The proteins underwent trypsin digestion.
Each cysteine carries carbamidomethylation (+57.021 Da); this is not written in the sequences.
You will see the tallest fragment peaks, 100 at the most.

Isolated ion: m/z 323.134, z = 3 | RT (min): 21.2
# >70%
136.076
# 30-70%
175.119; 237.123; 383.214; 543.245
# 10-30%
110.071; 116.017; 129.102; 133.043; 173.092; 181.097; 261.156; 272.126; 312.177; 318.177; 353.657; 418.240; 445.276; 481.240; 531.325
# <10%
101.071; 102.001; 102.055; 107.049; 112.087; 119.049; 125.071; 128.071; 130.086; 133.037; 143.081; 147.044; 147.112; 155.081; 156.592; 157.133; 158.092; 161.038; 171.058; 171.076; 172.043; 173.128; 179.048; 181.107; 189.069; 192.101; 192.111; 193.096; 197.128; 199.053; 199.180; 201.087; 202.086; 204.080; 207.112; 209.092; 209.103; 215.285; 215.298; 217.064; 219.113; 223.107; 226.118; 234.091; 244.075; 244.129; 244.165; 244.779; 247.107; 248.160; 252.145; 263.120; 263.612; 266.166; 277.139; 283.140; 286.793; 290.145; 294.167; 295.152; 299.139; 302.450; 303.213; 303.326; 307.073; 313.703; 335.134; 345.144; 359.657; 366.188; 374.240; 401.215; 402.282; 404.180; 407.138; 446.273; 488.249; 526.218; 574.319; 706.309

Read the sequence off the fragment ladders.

The 3+ precursor ion, m/z 323.134, has neutral mass 966.380 Da.

Start at 19.018 (water plus a proton) and follow the y series from the C-terminus:
y1 175.119: +156.101 = R
y2 312.177: +137.058 = H
y3 383.214: +71.037 = A
y4 543.245: +160.031 = C(+57.02)
y5 706.309: +163.064 = Y
MH+ minus the last y ion: 261.08 = perhaps C(+57.02) + T, or M(+15.99) + N (order unknown)

Combined: <gap 261.08>YCAHR. These steps give only the mass of each gap.

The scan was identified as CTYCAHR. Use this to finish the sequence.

C(+57.02)T accounts for the 261.08 gap (calc. 261.078).
The peptide's calculated mass is 966.380 Da.

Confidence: firm, 99%
Peaks accounted for: 175.119 = y1, 312.177 = y2, 156.592 = y2 2+, 383.214 = y3, 192.111 = y3 2+, 543.245 = y4, 272.126 = y4 2+, 706.309 = y5, 353.657 = y5 2+, 404.180 = y6 2+, 158.092 = y1-NH3, 294.167 = y2-H2O, 295.152 = y2-NH3, 366.188 = y3-NH3, 526.218 = y4-NH3, 263.612 = y4-NH3 2+, 345.144 = y5-NH3 2+, 244.075 = b2-H2O, 407.138 = b3-H2O, 133.043 = a1, 234.091 = a2, 181.107 = AH-CO internal, 209.103 = AH internal, 110.071 = imm(H), 112.087 = imm(R-NH3), 136.076 = imm(Y)